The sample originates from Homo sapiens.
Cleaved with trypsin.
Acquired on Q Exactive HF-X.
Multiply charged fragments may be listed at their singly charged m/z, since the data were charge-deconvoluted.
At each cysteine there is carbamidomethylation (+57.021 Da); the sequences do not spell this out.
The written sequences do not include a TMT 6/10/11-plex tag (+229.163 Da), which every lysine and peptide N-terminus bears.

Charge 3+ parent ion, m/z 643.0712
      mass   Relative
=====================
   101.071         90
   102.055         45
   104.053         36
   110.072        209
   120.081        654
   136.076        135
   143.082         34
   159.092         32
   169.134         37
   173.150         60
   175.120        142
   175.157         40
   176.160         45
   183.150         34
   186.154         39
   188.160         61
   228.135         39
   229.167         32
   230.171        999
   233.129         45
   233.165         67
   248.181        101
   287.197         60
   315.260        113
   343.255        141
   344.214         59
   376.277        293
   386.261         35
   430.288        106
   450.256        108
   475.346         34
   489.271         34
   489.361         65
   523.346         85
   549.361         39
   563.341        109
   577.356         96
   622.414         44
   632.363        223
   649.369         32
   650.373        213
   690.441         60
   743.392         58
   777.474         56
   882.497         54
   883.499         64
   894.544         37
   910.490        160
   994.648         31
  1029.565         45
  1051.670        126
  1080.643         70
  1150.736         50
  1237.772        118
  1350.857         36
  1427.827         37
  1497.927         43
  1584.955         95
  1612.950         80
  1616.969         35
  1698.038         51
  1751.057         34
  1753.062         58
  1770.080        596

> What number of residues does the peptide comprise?
Number of residues: 11.

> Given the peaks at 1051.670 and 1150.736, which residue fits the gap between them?
The residue matching the gap of 99.066 is valine (V), residue mass 99.068.

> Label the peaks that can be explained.
376.277 (y(1)), 523.346 (y(2)), 994.648 (y(4)), 1051.670 (y(5)), 1150.736 (y(6)), 1237.772 (y(7)), 1350.857 (y(8)), 1497.927 (y(9)), 1584.955 (y(10)), 343.255 (b(1)), 430.288 (b(2)), 577.356 (b(3)), 690.441 (b(4)), 777.474 (b(5)), 315.260 (a(1)), 549.361 (a(3)), 120.081 (imm. F), 230.171 (whole tag)

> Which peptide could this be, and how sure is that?
LSFISVGNKFK (prob. 99%)

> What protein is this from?
Unconventional myosin-VI (MYO6, Q9UM54), residues 638 to 648.